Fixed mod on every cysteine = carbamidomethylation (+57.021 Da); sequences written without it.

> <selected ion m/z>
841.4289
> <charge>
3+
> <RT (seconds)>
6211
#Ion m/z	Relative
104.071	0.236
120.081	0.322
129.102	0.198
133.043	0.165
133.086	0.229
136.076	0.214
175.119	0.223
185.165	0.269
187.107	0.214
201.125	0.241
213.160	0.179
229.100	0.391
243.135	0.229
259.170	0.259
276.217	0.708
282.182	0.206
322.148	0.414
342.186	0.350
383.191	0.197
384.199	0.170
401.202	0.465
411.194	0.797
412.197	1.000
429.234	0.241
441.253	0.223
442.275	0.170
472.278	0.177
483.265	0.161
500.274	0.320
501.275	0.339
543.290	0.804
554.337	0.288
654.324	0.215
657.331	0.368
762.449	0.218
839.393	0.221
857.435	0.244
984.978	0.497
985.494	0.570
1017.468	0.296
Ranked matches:
1. VLPMLPPLLCEELCSLNPGVDR (prob. 90%)
Modified residues: only the fixed ones; Elemental formula: C110H184N28O33S3; Monoisotopic mass: 2521.2743 Da; Mass error: -3.7 ppm; Explained intensity: 32%; Backbone bonds with an ion: 8 of 21; Neutral mass: 2521.265 Da
Peak annotations: immonium C(cam) 133.04; y1 175.12; a2 185.17; b2 213.16; internal-LPM 342.19; y8^2+ 429.23; b4 441.25; y5 543.29; b5 554.34; y6 657.33; y8 857.44; y17^2+ 984.98; y9 1017.47

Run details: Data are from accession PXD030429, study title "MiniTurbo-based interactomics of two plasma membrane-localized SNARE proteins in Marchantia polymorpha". Biological source: Marchantia polymorpha. Streptavidin or Myc-Trap pulldown, on-bead trypsin digestion, stage-tip desalting; nanoLC C18 (EASY-nLC) coupled to Q Exactive (Plus), DDA Top10/Top15 HCD. The protein sample was treated with trypsin for digestion. The peptide ions were fragmented by HCD; the mass spectrometer was Q Exactive.